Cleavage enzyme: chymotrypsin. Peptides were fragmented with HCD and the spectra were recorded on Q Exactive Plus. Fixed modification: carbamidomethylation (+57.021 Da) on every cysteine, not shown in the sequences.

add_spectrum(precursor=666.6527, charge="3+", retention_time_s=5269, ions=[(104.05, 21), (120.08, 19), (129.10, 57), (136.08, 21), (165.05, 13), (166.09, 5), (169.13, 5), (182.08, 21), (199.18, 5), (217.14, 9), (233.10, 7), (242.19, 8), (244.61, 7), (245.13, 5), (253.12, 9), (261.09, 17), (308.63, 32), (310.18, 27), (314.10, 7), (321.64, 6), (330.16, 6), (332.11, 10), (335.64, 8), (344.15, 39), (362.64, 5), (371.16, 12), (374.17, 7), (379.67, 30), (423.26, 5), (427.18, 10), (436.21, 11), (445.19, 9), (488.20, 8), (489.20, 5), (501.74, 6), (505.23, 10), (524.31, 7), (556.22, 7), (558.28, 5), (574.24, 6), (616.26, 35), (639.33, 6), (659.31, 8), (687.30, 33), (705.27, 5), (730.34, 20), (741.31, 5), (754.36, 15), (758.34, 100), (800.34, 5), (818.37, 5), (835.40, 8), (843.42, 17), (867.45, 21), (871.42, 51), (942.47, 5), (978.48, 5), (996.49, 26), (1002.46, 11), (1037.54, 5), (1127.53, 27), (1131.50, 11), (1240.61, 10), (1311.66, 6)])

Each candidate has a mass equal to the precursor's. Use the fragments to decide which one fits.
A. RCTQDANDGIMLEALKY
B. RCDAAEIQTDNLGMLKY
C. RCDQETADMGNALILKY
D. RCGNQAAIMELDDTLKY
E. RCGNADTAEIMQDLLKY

D

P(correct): 0.99
Annotation: immonium M 104.05 | immonium Y 136.08 | y1 182.08 | internal IM-28 217.14 | internal ME-28 233.10 | internal LK 242.19 | b4(2+) 244.61 | internal IM 245.13 | internal ME 261.09 | b5(2+) 308.63 | y2 310.18 | internal DDT-18 314.10 | internal DDT 332.11 | b6-17(2+) 335.64 | b6(2+) 344.15 | b7-17(2+) 371.16 | internal IME 374.17 | b7(2+) 379.67 | y3 423.26 | b8(2+) 436.21 | internal LDDT 445.19 | b4 488.20 | internal MELD 489.20 | b9(2+) 501.74 | y4 524.31 | b5 616.26 | y5 639.33 | a6 659.31 | b6 687.30 | a7 730.34 | b7-17 741.31 | y6 754.36 | b7 758.34 | a8 843.42 | y7 867.45 | b8 871.42 | y8-18 978.48 | y8 996.49 | b9 1002.46 | y9 1127.53 | b10 1131.50 | y10 1240.61 | y11 1311.66